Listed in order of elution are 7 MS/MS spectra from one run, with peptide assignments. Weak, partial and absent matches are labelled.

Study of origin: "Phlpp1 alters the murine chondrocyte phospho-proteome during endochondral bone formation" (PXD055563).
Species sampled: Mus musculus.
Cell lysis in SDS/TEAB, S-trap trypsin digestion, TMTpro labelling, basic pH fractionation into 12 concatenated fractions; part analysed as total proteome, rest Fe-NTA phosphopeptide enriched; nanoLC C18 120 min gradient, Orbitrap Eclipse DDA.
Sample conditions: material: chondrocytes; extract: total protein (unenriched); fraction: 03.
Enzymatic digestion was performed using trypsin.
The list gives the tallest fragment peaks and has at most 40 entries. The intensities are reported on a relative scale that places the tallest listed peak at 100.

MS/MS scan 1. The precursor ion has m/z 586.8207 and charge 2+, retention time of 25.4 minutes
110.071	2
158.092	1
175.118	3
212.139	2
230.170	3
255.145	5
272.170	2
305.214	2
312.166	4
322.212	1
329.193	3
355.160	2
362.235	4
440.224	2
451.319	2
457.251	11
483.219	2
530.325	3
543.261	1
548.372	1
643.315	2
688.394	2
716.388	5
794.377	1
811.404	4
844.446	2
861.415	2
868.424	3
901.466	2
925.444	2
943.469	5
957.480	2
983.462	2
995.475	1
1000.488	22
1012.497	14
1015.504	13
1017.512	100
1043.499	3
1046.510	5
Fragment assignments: 158.092 is y1-NH3; 175.118 is y1; 255.145 is y2-NH3; 272.170 is y2; 305.214 is tag ion; 312.166 is y3-NH3; 329.193 is y3; 355.160 is internal PAGE; 362.235 is b1; 440.224 is y4-NH3; 457.251 is y4; 483.219 is internal PAGEQ; 530.325 is b3; 643.315 is y6; 688.394 is a5; 716.388 is b5; 794.377 is y8-NH3; 811.404 is y8; 844.446 is b6; 901.466 is b7
Call: (+304.21)-GPAGEQGPR (99%)

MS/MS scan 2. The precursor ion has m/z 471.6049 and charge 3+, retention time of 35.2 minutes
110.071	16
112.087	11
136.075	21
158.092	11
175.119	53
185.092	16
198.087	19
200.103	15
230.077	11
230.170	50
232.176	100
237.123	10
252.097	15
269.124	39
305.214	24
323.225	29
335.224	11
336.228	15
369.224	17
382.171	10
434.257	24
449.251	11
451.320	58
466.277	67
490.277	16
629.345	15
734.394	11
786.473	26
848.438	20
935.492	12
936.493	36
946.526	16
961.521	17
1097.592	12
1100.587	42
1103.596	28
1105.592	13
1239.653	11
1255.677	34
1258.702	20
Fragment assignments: 112.087 is imm R-NH3; 158.092 is y1-NH3; 175.119 is y1; 305.214 is tag ion; 369.224 is y3; 434.257 is b1; 449.251 is y4-NH3; 466.277 is y4; 734.394 is y6-NH3; 848.438 is y7-NH3; 946.526 is b5; 961.521 is y8-NH3
Call: (+304.21)-ELNERPPPR at M+1 (99%)

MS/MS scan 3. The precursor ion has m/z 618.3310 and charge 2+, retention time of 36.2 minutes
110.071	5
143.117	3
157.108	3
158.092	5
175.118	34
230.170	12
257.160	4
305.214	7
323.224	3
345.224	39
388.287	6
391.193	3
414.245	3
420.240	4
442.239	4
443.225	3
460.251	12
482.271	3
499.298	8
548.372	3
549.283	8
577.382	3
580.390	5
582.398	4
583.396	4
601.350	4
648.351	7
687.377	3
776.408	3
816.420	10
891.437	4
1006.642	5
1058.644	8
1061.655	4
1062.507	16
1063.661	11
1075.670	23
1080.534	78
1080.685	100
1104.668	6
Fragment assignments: 157.108 is y1-H2O; 158.092 is y1-NH3; 175.118 is y1; 257.160 is y2-NH3; 305.214 is tag ion; 345.224 is y3; 420.240 is b1; 442.239 is y4-H2O; 443.225 is y4-NH3; 460.251 is y4; 549.283 is b2; 648.351 is b3; 687.377 is y6; 776.408 is b4; 816.420 is y7; 891.437 is b5
Call: (+304.21)-DEVQN(+0.98)AVR (99%)

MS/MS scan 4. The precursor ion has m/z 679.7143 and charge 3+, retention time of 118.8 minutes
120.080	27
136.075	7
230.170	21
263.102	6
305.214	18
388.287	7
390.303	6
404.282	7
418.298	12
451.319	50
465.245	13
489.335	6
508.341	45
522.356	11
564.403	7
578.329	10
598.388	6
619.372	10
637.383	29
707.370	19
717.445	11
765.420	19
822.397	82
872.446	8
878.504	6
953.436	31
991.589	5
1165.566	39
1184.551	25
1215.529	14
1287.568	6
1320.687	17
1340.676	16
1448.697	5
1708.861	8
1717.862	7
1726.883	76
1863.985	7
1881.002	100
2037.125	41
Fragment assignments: 120.080 is imm F; 305.214 is tag ion; 390.303 is a1; 418.298 is b1; 451.319 is y1; 489.335 is b2; 598.388 is y2; 717.445 is b4; 1320.687 is y9; 1340.676 is b10; 2037.125 is precursor
Call: (+304.21)-LALDGATWADVFK(+304.21) + a sodium ion in place of a proton (+21.982 Da) (site open) (90%)

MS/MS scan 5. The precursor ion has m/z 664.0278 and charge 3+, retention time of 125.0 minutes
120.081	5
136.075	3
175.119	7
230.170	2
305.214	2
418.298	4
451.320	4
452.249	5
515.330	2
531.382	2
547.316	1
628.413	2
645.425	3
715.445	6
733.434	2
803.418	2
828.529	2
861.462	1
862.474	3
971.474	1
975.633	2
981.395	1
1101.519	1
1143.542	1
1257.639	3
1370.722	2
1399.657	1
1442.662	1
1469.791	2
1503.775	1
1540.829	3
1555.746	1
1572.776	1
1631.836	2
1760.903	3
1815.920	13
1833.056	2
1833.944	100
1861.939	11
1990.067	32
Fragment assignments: 120.081 is imm F; 175.119 is y1; 305.214 is tag ion; 418.298 is b1; 531.382 is b2; 645.425 is b3; 733.434 is y6; 862.474 is y7; 1143.542 is y9-NH3; 1257.639 is b8; 1370.722 is b9; 1442.662 is y12-NH3; 1469.791 is b10; 1540.829 is b11; 1555.746 is y13-NH3; 1572.776 is y13; 1990.067 is precursor
Call: (+304.21)-LLNNAFEELVAFQR plus a sodium ion in place of a proton (+21.982 Da), site not determined (90%)

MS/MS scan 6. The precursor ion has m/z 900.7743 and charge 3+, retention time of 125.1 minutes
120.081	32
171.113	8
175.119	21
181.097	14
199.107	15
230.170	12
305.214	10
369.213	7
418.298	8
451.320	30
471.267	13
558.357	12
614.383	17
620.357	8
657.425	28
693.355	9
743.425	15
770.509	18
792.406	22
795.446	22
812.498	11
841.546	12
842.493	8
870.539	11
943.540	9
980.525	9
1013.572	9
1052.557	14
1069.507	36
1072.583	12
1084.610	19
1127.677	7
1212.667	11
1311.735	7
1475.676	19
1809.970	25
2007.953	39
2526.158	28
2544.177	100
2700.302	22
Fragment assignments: 120.081 is imm F; 175.119 is y1; 305.214 is tag ion; 418.298 is b1; 693.355 is b3; 1069.507 is y10; 2007.953 is y19; 2700.302 is precursor
Call: (+304.21)-LC(+57.02)DFGVSGQLIDSMANSFVGTR + a sodium ion in place of a proton (+21.982 Da) (site open) (40%)

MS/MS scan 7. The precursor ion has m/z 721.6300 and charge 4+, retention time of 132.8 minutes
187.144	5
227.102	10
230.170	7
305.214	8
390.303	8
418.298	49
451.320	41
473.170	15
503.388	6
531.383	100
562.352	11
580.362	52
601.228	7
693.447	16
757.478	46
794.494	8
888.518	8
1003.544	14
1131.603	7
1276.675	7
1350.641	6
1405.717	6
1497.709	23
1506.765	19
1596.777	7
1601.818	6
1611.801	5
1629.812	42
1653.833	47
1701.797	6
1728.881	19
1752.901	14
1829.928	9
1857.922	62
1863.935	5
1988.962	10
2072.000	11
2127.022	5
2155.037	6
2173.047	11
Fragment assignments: 227.102 is internal PE; 305.214 is tag ion; 390.303 is a1; 418.298 is b1; 451.320 is y1; 473.170 is internal PEMD; 503.388 is a2; 531.383 is b2; 562.352 is y2-H2O; 580.362 is y2; 601.228 is internal PEMDQ; 693.447 is y3; 757.478 is b4; 794.494 is y4; 888.518 is b5; 1003.544 is b6; 1131.603 is b7; 1276.675 is y8; 1405.717 is y9; 1506.765 is y10; 1653.833 is y11; 1752.901 is y12; 1829.928 is a13; 1857.922 is b13; 1863.935 is y13-NH3; 1988.962 is b14; 2072.000 is b15-H2O; 2127.022 is y15; 2173.047 is b16-H2O
Call: (+304.21)-LIPEMDQVFTEVEMTTLEK(+304.21) with a sodium ion in place of a proton (+21.982 Da) (unlocalised) (90%)